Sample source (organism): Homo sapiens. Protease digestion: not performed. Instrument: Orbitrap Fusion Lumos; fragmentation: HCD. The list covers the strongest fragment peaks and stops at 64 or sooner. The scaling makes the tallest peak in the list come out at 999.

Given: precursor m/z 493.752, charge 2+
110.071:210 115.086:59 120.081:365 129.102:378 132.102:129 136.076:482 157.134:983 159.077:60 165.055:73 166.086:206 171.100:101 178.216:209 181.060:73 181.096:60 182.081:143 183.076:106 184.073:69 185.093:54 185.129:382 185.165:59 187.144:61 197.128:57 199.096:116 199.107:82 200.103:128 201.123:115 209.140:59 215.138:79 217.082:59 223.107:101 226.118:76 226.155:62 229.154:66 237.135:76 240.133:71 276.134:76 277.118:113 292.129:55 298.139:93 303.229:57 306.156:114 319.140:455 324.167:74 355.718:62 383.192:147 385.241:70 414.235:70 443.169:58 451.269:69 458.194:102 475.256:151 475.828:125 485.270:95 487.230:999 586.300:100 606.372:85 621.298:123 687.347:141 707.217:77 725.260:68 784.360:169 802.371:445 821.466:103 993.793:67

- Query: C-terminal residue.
  Tyrosine, i.e. Y.

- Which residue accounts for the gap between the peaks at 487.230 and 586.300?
  The separation is 99.070, consistent with valine (V) at residue mass 99.068.

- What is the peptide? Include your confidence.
    ALDTVPAHY, probability 0.99

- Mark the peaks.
  487.230 (y4) | 157.134 (a2) | 136.076 (Y immonium) | 319.140 (y2) | 802.371 (y7) | 185.129 (b2) | 110.071 (H immonium) | 784.360 (y7-H2O) | 383.192 (b4-H2O) | 182.081 (y1) | 687.347 (y6) | 201.123 (TV internal) | 306.156 (PAH internal) | 586.300 (y5) | 217.082 (DT internal) | 197.128 (VP internal)

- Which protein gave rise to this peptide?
  6-phosphofructo-2-kinase/fructose-2,6-bisphosphatase 1 (PFKFB1, P16118), residues 463 to 471.